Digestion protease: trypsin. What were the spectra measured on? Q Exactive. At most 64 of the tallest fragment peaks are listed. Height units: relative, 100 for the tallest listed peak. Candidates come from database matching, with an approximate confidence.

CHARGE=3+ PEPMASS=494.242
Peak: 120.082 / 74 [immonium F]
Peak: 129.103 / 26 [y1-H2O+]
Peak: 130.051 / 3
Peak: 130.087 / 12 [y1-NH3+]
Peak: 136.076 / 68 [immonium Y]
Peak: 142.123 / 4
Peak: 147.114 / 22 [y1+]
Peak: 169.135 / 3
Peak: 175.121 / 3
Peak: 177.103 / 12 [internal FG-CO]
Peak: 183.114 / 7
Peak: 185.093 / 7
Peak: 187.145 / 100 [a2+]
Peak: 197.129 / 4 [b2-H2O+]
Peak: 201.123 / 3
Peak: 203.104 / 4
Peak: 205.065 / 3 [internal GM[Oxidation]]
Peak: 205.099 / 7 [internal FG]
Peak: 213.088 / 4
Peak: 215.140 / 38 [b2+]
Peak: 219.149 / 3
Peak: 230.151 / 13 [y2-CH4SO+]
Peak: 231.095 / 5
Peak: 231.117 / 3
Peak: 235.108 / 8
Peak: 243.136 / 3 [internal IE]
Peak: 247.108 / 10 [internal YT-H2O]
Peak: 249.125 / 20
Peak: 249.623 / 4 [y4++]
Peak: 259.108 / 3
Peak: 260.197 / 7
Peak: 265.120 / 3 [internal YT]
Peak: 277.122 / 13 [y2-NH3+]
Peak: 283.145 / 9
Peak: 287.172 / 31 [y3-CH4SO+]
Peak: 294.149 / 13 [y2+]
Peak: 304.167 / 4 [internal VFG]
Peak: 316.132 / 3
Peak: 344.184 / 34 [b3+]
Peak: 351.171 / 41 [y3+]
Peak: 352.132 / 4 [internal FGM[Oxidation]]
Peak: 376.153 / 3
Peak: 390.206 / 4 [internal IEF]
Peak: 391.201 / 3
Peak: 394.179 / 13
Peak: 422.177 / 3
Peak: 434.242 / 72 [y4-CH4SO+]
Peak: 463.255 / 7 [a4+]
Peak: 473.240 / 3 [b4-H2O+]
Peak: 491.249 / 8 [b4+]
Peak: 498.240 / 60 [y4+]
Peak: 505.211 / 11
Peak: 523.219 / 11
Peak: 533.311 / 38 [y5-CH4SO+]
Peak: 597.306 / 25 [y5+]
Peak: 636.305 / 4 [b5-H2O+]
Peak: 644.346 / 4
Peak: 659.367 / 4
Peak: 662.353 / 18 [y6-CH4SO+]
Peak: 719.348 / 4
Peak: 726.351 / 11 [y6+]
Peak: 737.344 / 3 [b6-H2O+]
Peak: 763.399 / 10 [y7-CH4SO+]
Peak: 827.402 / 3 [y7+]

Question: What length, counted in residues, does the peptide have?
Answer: A total of 12 residues.

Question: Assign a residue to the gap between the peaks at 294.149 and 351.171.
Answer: The difference is 57.022, which corresponds to glycine (G), residue mass 57.021.

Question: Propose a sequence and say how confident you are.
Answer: TIEFYTEVFGM[Oxidation]K, confident

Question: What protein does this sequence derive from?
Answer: Lactoylglutathione lyase GLX1 (GLX1, O65398), residues 31 to 42 (other genes whose proteins hold it: 1).

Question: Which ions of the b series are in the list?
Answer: b2, b3 and b4.